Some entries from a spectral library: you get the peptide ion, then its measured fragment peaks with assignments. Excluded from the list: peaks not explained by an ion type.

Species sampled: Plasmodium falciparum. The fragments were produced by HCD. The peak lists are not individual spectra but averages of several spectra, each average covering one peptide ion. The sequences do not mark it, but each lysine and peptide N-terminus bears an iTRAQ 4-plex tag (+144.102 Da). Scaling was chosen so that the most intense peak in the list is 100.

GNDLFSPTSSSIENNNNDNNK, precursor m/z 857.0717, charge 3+
102.055	17 "immonium E"
145.109	31 "whole tag"
171.113	10 "internal PT-CO"
173.129	10 "internal SI-CO"
181.098	11 "internal PT-H2O"
185.093	14 "internal SP"
199.109	13 "internal PT"
201.124	12 "internal SI"
202.083	13 "internal ND-CO"
216.099	15 "internal EN-CO"
226.083	22 "internal EN-H2O"
229.094	44 "internal NN"
230.078	24 "internal ND"
244.094	22 "internal EN"
268.130	21 "internal SPT-H2O"
286.141	12 "internal SPT"
291.216	100 "y1"
388.233	10 "y2-NH3"
405.260	46 "y2"
431.203	97 "b3"
502.276	12 "y3-NH3"
519.303	50 "y3"
544.288	76 "b4"
634.331	23 "y4"
663.362	15 "a5"
691.357	75 "b5"
748.375	28 "y5"
750.392	9 "a6"
760.379	63 "b6-H2O"
778.389	85 "b6"
862.418	19 "y6"
1073.476	18 "y8-NH3"
1090.502	18 "y8"
1202.526	18 "y9-NH3"
Estimated confidence: 0.99

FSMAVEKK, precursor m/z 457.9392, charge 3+
145.109	37 "whole tag"
191.084	5 "internal SM-CO"
219.079	3 "internal SM"
282.209	17 "y2++"
290.117	3 "internal SMA"
291.214	83 "y1"
292.177	6 "b1"
346.729	6 "y3++"
379.209	4 "b2"
396.264	20 "y4++"
431.783	40 "y5++"
451.935	11 "prec-H2O+++"
497.303	33 "y6++"
510.250	10 "b3"
531.814	5 "y7-H2O++"
540.820	100 "y7++"
563.410	31 "y2"
581.287	20 "b4"
674.443	13 "y3-H2O"
680.355	5 "b5"
692.453	23 "y3"
791.524	14 "y4"
809.399	5 "b6"
862.558	16 "y5"
Estimated confidence: 0.99